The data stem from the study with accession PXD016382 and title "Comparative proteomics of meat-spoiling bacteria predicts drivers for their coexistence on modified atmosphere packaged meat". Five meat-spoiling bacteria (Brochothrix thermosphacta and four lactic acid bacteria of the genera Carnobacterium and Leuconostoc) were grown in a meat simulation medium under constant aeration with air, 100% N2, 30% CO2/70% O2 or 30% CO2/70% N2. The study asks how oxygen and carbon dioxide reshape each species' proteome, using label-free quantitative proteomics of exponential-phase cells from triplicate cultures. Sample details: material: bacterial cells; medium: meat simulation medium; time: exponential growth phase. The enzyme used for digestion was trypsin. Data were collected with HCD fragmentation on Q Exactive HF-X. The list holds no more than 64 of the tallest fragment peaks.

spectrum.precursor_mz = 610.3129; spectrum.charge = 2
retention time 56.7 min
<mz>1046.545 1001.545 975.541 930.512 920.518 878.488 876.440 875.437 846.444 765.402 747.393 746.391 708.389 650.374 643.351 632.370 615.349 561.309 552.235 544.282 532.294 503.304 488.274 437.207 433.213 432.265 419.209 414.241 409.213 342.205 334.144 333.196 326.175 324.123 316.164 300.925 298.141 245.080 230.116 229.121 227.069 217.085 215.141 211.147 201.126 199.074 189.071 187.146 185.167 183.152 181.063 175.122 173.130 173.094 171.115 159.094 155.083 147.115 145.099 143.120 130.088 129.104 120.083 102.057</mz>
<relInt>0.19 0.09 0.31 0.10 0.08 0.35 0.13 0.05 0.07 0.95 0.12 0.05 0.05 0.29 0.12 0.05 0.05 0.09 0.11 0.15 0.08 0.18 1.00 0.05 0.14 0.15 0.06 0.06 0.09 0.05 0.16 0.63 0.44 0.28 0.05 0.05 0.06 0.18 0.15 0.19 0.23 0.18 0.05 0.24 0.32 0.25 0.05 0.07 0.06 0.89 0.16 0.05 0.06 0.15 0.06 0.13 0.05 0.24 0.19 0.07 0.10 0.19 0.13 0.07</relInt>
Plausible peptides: {"EDPIDFAVWK": "firm, 99%"}
Modified residues: none
Theoretical neutral mass: 1218.5921 Da
Precursor error: +15.7 ppm
Share of listed intensity explained: 75%
Measured neutral mass: 1218.611 Da
Order not shown by the fragments: E1-D2
Peak labels:
147.115	y1
333.196	y2
432.265	y3
503.304	y4
650.374	y5
765.402	y6
878.488	y7
975.541	y8
488.274	y8(2+)
245.080	b2
129.104	y1-H2O
130.088	y1-NH3
747.393	y6-H2O
227.069	b2-H2O
324.123	b3-H2O
437.207	b4-H2O
552.235	b5-H2O
102.057	a1
217.085	a2
143.120	internal AV-CO
171.115	internal AV
183.152	internal PI-CO
201.126	internal ID-CO
211.147	internal PI
229.121	internal ID
326.175	internal DPI
334.144	internal DFA
433.213	internal DFAV
544.282	internal PIDFA
643.351	internal PIDFAV
120.083	immonium F
159.094	immonium W